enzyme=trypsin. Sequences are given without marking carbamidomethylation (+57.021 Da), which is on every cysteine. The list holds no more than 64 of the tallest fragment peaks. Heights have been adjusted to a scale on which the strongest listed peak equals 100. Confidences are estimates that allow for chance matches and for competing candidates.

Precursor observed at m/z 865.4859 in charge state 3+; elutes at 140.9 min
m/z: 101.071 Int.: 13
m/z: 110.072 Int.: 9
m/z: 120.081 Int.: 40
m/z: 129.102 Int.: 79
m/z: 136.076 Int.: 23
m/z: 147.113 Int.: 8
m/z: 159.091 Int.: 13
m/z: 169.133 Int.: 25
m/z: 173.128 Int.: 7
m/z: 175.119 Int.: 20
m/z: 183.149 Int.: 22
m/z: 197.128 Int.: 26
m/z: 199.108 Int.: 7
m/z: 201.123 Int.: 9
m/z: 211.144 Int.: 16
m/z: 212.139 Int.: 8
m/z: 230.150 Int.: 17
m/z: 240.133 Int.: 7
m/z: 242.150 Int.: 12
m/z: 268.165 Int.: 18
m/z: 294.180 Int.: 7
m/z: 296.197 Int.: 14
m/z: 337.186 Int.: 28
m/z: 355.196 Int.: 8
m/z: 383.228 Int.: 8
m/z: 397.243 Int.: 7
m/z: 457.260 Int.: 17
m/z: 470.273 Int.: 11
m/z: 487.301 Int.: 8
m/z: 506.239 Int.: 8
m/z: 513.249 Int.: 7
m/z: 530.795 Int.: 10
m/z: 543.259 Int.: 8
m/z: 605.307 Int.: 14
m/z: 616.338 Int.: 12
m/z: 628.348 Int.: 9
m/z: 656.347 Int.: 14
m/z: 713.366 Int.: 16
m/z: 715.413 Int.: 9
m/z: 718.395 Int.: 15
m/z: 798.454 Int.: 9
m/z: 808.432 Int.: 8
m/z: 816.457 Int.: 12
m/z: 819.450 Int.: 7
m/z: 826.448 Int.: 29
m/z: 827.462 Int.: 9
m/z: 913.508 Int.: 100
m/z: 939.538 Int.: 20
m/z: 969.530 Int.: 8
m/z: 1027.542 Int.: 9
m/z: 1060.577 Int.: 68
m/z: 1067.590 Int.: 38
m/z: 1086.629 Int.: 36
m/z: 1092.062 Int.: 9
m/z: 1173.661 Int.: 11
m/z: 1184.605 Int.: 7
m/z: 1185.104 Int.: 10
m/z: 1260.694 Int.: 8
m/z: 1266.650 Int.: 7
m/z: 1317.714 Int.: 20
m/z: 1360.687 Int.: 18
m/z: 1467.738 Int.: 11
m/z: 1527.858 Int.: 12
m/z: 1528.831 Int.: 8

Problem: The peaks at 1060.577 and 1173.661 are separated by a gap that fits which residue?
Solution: The distance between the peaks is 113.084, which fits the residue mass of leucine or isoleucine (L/I), 113.084.

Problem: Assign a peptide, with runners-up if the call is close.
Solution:
1. PTLACIGLIQPLGSIFPTVELQAR: confident

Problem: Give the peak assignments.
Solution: 913.51 -> y8+, 1060.58 -> y9+, 120.08 -> immonium F, 1067.59 -> b10+, 826.45 -> b8+, 183.15 -> PL-CO internal, 939.54 -> b9+, 1317.71 -> y12+, 175.12 -> y1+, 268.17 -> PLG internal, 457.26 -> y8++, 713.37 -> b7+, 211.14 -> PL internal, 656.35 -> b6+, 101.07 -> immonium Q, 816.46 -> y7+, 242.15 -> IQ internal, 616.34 -> y5+, 1527.86 -> y14+, 470.27 -> y4-NH3+, 1173.66 -> y10+, 530.80 -> y9++, 628.35 -> a6+, 715.41 -> y6+, 798.45 -> y7-H2O+, 201.12 -> SI internal, 487.30 -> y4+, 543.26 -> b5+, 1260.69 -> y11+, 808.43 -> b8-H2O+, 383.23 -> b4+, 355.20 -> PLGS internal, 199.11 -> b2+, 173.13 -> SI-CO internal, 294.18 -> b3-H2O+, 819.45 -> y15-H2O++

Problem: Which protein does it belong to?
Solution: Dimethylaniline monooxygenase [N-oxide-forming] 2 (Fmo2, Q8K2I3), residues 364 to 387.

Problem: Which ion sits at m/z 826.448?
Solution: The ion observed at m/z 826.448 is b8+. It represents the first 8 residues (PTLACIGL), charge 1+.